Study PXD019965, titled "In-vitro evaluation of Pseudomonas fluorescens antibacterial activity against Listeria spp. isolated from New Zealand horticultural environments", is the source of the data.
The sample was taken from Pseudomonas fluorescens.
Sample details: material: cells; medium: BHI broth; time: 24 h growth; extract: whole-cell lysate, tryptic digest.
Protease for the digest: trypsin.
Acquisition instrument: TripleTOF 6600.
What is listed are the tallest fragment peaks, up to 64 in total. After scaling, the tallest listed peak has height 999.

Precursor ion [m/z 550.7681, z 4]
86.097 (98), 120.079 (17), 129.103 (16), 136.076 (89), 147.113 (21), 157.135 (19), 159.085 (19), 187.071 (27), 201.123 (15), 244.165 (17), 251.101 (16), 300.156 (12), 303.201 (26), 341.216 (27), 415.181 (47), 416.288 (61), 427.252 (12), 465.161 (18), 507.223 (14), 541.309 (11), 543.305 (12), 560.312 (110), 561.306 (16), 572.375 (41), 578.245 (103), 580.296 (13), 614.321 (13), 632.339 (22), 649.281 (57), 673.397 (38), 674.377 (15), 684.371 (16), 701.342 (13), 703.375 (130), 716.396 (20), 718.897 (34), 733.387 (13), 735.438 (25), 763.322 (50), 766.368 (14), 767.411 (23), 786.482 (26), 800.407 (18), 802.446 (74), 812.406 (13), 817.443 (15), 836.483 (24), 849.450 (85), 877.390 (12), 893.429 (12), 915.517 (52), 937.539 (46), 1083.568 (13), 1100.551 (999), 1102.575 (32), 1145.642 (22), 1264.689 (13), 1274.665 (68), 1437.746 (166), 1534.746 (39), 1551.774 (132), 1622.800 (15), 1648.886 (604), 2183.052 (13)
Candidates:
#1 ADIDYANYEAHTTYGVIGVK: 99%
Formula: C99H146N24O33 | Monoisotopic mass: 2199.0484 Da | Mass error: -2.3 ppm | Share of listed intensity explained: 31% | Source protein: Small ribosomal subunit protein uS3 (rpsC, Q3K5Z4) | Organism: Pseudomonas fluorescens | Neutral mass: 2199.043 Da | Order taken from the database: A1-D2, A10-H11, G15-V16, G18-V19
Peak annotations: 86.10 = imm L/I, 129.10 = y1-H2O, 136.08 = imm Y, 147.11 = y1, 187.07 = b2, 300.16 = b3, 303.20 = y3, 415.18 = b4, 416.29 = y4, 572.38 = y6, 578.25 = b5, 649.28 = b6, 735.44 = y7, 763.32 = b7, 836.48 = y8, 893.43 = y16²⁺, 937.54 = y9, 1145.64 = y11, 1274.67 = y12, 1437.75 = y13, 1534.75 = y14-NH3, 1551.77 = y14, 1622.80 = y15
Probably mixed in: AIELISANLR (2+, m/z 550.33): 427.25 = b4, 560.31 = y5, 673.40 = y6, 786.48 = y7